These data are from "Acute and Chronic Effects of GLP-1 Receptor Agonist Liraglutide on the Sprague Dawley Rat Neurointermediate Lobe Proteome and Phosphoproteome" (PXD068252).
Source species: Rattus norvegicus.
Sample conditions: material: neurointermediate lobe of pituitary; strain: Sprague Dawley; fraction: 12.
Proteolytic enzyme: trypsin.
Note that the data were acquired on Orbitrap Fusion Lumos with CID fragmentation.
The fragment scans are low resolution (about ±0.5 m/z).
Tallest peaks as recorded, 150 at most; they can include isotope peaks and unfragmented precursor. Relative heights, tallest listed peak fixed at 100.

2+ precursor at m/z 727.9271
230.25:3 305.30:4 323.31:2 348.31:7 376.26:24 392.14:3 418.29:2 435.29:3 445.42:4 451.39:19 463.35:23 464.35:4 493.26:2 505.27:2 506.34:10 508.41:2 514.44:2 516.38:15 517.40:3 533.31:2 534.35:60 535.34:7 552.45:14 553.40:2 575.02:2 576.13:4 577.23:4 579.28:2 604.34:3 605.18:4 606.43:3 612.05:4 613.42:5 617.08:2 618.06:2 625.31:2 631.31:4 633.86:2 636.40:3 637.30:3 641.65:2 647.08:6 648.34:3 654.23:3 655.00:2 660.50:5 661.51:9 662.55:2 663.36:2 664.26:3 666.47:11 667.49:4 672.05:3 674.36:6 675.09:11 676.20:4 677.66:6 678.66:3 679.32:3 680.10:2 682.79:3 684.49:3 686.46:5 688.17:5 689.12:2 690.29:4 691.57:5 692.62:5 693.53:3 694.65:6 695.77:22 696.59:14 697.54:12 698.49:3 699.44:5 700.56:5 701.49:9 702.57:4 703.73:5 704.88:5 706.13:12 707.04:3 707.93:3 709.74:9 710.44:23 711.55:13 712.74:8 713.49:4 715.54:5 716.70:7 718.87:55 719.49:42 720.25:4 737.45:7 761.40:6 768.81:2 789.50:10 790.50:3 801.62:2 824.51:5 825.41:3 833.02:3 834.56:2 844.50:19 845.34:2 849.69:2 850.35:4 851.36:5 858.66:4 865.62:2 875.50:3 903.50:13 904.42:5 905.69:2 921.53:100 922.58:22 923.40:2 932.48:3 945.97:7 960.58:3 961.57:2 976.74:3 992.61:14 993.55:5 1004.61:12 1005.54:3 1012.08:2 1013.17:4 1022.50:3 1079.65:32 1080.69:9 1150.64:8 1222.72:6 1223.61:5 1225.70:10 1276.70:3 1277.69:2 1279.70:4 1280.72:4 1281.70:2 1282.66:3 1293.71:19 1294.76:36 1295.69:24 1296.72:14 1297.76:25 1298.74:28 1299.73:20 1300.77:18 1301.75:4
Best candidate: [+304.2071]-ASAPSANTK[+304.2071]
Confidence: 99%
PTMs: a TMTpro tag on the N-terminus and a TMTpro tag on K9; Formula: C50[13C]14H109N13[15N]4O20; Theoretical neutral mass: 1453.8386 Da; Error: +0.7 ppm; Bonds covered: 8 of 8; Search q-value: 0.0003; From protein: Nucleolar MIF4G domain-containing protein 1 (Nom1, A0A8I6AUC8); Taxon: Rattus norvegicus; Measured neutral mass: 1453.840 Da; Order taken from the database: none
Fragment annotation: 451.39 y1, 552.45 y2, 666.47 y3, 737.45 y4, 824.51 y5, 921.53 y6, 992.61 y7, 1079.65 y8, 376.26 b1, 463.35 b2, 534.35 b3, 789.50 b6, 903.50 b7, 1004.61 b8, 516.38 b3-H2O, 613.42 b4-H2O, 348.31 a1, 435.29 a2, 506.34 a3, 718.87 prec-H2O++, 464.35 b2 M+1, 517.40 b3-H2O M+1, 553.40 y2 M+1, 667.49 y3 M+1, 790.50 b6 M+1, 825.41 y5 M+1, 904.42 b7 M+1, 922.58 y6 M+1, 993.55 y7 M+1, 1005.54 b8 M+1, 1080.69 y8 M+1